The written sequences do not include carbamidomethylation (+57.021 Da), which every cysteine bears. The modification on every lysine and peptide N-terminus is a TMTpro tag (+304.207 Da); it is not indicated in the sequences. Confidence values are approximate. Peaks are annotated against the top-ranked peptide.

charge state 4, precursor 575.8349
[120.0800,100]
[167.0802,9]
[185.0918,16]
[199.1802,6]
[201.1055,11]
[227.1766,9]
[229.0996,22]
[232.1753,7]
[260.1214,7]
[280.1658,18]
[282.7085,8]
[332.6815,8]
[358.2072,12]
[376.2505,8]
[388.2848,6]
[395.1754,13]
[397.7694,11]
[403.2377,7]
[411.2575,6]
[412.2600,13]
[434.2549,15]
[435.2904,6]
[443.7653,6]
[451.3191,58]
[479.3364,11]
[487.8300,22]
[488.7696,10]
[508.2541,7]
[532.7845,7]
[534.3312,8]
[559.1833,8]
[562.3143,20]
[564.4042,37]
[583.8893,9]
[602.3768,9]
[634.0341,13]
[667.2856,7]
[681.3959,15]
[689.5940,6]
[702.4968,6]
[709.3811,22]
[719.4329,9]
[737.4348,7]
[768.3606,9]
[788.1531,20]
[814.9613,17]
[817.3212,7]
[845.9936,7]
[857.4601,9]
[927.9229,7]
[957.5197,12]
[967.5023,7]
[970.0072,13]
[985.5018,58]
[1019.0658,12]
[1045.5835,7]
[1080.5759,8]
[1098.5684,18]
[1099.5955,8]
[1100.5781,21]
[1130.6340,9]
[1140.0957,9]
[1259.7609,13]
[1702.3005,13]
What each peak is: y1 +K = 451.3191, y2 +L = 564.4042, y2^2+ = 282.7085, y6^2+ = 487.8300, b1 +E = 434.2549, b2 +Q = 562.3143, b3 +F = 709.3811, b5 +FE = 985.5018, b6 +I = 1098.5684, b6-H2O = 1080.5759, a3 = 681.3959, int. PS-H2O = 167.0802, int. PS = 185.0918, int. II-CO = 199.1802, int. PM-CO = 201.1055, int. II = 227.1766, int. PM = 229.0996, int. PSII = 411.2575, F immonium = 120.0800
Candidates, best first:
#1 EQFFEIPMPSIILK: secure
Formula: C97[13C]14H176N18[15N]4O27S
Bonds covered: 8 of 13
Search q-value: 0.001
Protein: Lysophospholipase D GDPD1 (GDPD1, Q8N9F7)
Position in protein: 224-237
Measured neutral mass: 2299.310 Da

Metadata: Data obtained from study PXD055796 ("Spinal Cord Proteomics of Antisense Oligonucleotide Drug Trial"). Derived from Homo sapiens. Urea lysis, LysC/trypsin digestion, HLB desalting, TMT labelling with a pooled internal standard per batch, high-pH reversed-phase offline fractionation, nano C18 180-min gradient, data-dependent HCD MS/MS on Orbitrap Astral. Experimental condition: run type: fraction series; material: spinal cord tissue; extract: high-pH reversed-phase peptide fraction; fraction: 28. The digestion used trypsin. Instrument: Orbitrap Astral; fragmentation: HCD.